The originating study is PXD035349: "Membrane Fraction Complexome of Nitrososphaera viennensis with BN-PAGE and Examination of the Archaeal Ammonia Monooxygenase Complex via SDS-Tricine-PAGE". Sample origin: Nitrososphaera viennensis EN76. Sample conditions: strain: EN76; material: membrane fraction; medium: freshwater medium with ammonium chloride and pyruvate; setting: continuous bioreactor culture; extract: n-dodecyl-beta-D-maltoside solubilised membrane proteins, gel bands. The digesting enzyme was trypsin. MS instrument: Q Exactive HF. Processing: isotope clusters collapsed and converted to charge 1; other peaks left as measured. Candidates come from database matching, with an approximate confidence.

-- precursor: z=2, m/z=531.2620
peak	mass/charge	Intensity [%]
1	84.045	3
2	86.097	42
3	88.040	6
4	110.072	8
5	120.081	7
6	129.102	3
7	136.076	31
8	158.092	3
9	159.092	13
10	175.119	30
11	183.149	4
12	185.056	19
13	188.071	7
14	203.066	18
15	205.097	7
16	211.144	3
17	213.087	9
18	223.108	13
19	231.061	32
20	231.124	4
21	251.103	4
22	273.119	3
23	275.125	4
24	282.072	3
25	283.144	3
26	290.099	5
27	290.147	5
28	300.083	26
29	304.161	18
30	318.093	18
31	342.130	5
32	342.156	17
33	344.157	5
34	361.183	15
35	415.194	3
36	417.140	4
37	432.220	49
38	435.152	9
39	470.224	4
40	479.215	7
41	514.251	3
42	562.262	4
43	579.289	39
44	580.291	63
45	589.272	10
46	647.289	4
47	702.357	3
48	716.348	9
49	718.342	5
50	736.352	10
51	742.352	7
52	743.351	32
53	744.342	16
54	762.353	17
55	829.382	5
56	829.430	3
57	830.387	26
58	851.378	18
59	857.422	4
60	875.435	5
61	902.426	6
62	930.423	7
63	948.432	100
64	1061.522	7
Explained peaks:
ion	m/z
y1 +W	205.097
y2 +H	342.156
y3 +H	479.215
y4^2 +K	304.161
y5 +E	736.352
y6 +D	851.378
y7 +P	948.432
b2 +IP	211.144
b7	857.422
y5-H2O	718.342
y7-H2O	930.423
b6-H2O	702.357
a2	183.149
a7	829.430
parent	1061.522
int(PDE)	342.130
int(PDEK)	470.224
int(PDEKHH)	744.342
E-H2O immonium	84.045
L/I immonium	86.097
D immonium	88.040
H immonium	110.072
W immonium	159.092
Assignment: IPDEKHHW
Reliability: 99%
Mods: none | Precursor error: +0.4 ppm | Intensity explained: 35% | Backbone bonds with an ion: 7 of 7 | From protein: Uncharacterized protein (NVIE_004540, A0A060HGB8) | Position in protein: 75-82 | Protein's organism: Nitrososphaera viennensis | Residues the ladder does not order: none